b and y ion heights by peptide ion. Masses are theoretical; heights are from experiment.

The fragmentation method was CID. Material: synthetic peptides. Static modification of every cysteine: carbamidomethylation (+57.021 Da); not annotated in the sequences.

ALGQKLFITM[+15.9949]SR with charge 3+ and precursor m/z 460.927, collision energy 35
> 185.128|80 "b2"
> 255.621|20 "y4²⁺"
> 262.151|20 "y2"
> 312.163|40 "y5²⁺"
> 379.732|30 "b7²⁺"
> 385.697|20 "y6²⁺"
> 409.186|30 "y3"
> 436.274|40 "b8²⁺"
> 442.239|30 "y7²⁺"
> 486.797|20 "b9²⁺"
> 498.303|10 "b5"
> 506.286|10 "y8²⁺"
> 510.234|120 "y4"
> 560.315|10 "b10²⁺"
> 570.316|20 "y9²⁺"
> 598.826|1000 "y10²⁺"
> 611.388|20 "b6"
> 623.318|50 "y5"
> 655.368|10 "y11²⁺"
> 758.456|40 "b7"
> 871.540|10 "b8"

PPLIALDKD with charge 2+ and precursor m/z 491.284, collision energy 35
> 195.113|27 "b2"
> 245.629|27 "y4²⁺"
> 262.140|162 "y2"
> 281.148|95 "y5²⁺"
> 308.197|108 "b3"
> 377.167|203 "y3"
> 394.232|27 "y7²⁺"
> 421.281|257 "b4"
> 424.766|68 "b8²⁺"
> 442.758|622 "y8²⁺"
> 561.288|230 "y5"
> 605.402|554 "b6"
> 674.372|135 "y6"
> 720.429|1000 "b7"
> 787.456|108 "y7"
> 848.524|122 "b8"
> 884.509|311 "y8"

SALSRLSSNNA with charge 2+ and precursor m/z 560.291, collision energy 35
> 204.098|50 "y2"
> 258.150|30 "b5²⁺"
> 272.160|40 "b3"
> 314.692|10 "b6²⁺"
> 318.141|50 "y3"
> 358.208|30 "b7²⁺"
> 359.193|40 "b4"
> 381.199|20 "y7²⁺"
> 401.725|80 "b8²⁺"
> 405.173|120 "y4"
> 424.715|20 "y8²⁺"
> 458.746|70 "b9²⁺"
> 481.257|190 "y9²⁺"
> 492.205|210 "y5"
> 515.294|1000 "b5"
> 516.775|650 "y10²⁺"
> 605.289|70 "y6"
> 628.378|260 "b6"
> 715.410|230 "b7"
> 761.390|50 "y7"
> 802.442|130 "b8"
> 848.422|100 "y8"
> 916.485|170 "b9"
> 961.506|40 "y9"
> 1030.528|180 "b10"

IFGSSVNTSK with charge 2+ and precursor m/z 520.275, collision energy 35
> 234.145|50 "y2"
> 261.160|270 "b2"
> 318.181|30 "b3"
> 335.193|10 "y3"
> 405.213|30 "b4"
> 449.235|40 "y4"
> 463.733|90 "y9²⁺"
> 492.245|80 "b5"
> 548.304|40 "y5"
> 635.336|80 "y6"
> 722.368|50 "y7"
> 779.389|1000 "y8"
> 926.458|90 "y9"

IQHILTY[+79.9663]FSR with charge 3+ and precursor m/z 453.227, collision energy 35
> 175.119|20 "y1"
> 205.113|20 "y3²⁺"
> 242.150|50 "b2"
> 246.650|10 "b4²⁺"
> 262.151|140 "y2"
> 303.192|80 "b5²⁺"
> 326.628|40 "y4²⁺"
> 353.716|80 "b6²⁺"
> 377.152|1000 "y5²⁺"
> 379.209|170 "b3"
> 409.219|370 "y3"
> 433.694|270 "y6²⁺"
> 475.231|130 "b7²⁺"
> 490.236|30 "y7²⁺"
> 492.293|280 "b4"
> 548.765|10 "b8²⁺"
> 558.766|210 "y8²⁺"
> 592.281|10 "b9²⁺"
> 605.377|480 "b5"
> 622.795|110 "y9²⁺"
> 652.249|330 "y4"
> 706.425|50 "b6"
> 753.297|370 "y5"
> 866.381|30 "y6"
> 949.454|20 "b7"

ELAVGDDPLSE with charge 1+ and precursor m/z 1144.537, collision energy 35
> 445.229|180 "y4"
> 470.261|20 "b5"
> 560.256|90 "y5"
> 585.288|150 "b6"
> 700.315|160 "b7"
> 732.305|180 "y7"
> 797.368|60 "b8"
> 831.373|550 "y8"
> 902.410|310 "y9"
> 910.452|310 "b9"
> 997.484|1000 "b10"
> 1015.494|90 "y10"

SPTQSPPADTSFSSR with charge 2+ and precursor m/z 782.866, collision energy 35
> 349.183|20 "y3"
> 414.198|60 "b4"
> 484.228|40 "y9²⁺"
> 496.251|20 "y4"
> 501.230|190 "b5"
> 532.754|210 "y10²⁺"
> 576.270|30 "y11²⁺"
> 583.283|30 "y5"
> 598.283|10 "b6"
> 640.299|10 "y12²⁺"
> 684.331|110 "y6"
> 690.823|50 "y13²⁺"
> 739.350|30 "y14²⁺"
> 766.373|20 "b8"
> 799.358|40 "y7"
> 870.395|10 "y8"
> 881.400|50 "b9"
> 967.448|120 "y9"
> 1064.501|1000 "y10"
> 1151.533|350 "y11"
> 1216.548|10 "b12"
> 1279.591|30 "y12"
> 1380.639|30 "y13"

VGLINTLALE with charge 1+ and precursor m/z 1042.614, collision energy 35
> 383.265|20 "b4"
> 497.308|40 "b5"
> 546.313|10 "y5"
> 598.356|80 "b6"
> 660.356|80 "y6"
> 711.440|220 "b7"
> 773.440|40 "y7"
> 782.477|670 "b8"
> 895.561|1000 "b9"

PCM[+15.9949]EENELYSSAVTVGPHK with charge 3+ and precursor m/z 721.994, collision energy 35
> 258.091|60 "b2"
> 284.172|50 "y2"
> 369.219|40 "y7²⁺"
> 381.224|190 "y3"
> 405.126|100 "b3"
> 438.246|610 "y4"
> 448.253|110 "y9²⁺"
> 491.769|90 "y10²⁺"
> 534.169|180 "b4"
> 537.314|290 "y5"
> 573.301|290 "y11²⁺"
> 629.843|100 "y12²⁺"
> 638.362|840 "y6"
> 663.211|200 "b5"
> 694.364|140 "y13²⁺"
> 737.430|800 "y7"
> 751.386|40 "y14²⁺"
> 777.254|130 "b6"
> 808.468|520 "y8"
> 815.907|110 "y15²⁺"
> 880.429|90 "y16²⁺"
> 895.500|500 "y9"
> 906.297|750 "b7"
> 953.946|430 "y17²⁺"
> 982.532|1000 "y10"
> 1009.435|290 "b18²⁺"
> 1019.381|850 "b8"
> 1033.962|60 "y18²⁺"
> 1145.595|340 "y11"
> 1182.444|170 "b9"
> 1258.679|30 "y12"
> 1269.476|30 "b10"
> 1356.508|20 "b11"
> 1427.545|20 "b12"